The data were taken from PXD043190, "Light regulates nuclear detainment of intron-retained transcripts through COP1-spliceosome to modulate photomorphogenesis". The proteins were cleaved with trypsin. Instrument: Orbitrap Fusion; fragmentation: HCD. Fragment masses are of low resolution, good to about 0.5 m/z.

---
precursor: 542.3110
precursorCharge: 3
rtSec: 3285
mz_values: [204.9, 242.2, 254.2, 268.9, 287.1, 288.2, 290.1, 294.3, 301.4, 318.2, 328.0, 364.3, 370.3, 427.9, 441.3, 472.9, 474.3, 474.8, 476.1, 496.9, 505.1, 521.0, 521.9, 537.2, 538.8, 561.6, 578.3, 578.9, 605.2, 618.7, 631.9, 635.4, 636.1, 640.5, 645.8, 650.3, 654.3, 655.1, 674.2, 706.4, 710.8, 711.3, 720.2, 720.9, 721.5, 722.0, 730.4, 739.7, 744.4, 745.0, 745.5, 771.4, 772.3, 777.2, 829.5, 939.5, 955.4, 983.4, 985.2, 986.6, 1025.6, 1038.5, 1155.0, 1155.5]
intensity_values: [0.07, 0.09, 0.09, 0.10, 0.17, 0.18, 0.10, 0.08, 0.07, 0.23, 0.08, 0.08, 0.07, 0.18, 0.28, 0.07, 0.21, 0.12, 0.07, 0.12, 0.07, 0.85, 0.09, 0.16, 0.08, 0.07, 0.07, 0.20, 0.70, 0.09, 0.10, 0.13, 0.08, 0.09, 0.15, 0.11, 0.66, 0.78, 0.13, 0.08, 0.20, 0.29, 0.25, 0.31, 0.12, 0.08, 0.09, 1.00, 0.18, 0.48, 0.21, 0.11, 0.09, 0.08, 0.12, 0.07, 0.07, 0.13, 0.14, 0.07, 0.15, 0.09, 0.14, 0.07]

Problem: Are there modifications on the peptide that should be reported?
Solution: Yes, record oxidation on M1.

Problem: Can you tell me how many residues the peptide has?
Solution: 15 residues.

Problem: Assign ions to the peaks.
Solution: {"739.7": "y14++", "605.2": "y11++ or b12++", "654.3": "y12++", "711.3": "y13++", "318.2": "b3", "474.3": "y4", "288.2": "y2", "427.9": "b8++", "674.2": "y6", "771.4": "y7", "290.1": "a3", "1038.5": "b10", "294.3": "y5++", "939.5": "y9", "204.9": "b2", "476.1": "b9++"}

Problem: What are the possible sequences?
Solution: M(+15.99)GLVLRPAPSIGELR
Est. probability: 99%

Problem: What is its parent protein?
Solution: Alpha/beta-Hydrolases superfamily protein (At4g34310, F4JKN4), residues 1104 to 1118; the same sequence is also encoded elsewhere (other genes: 3).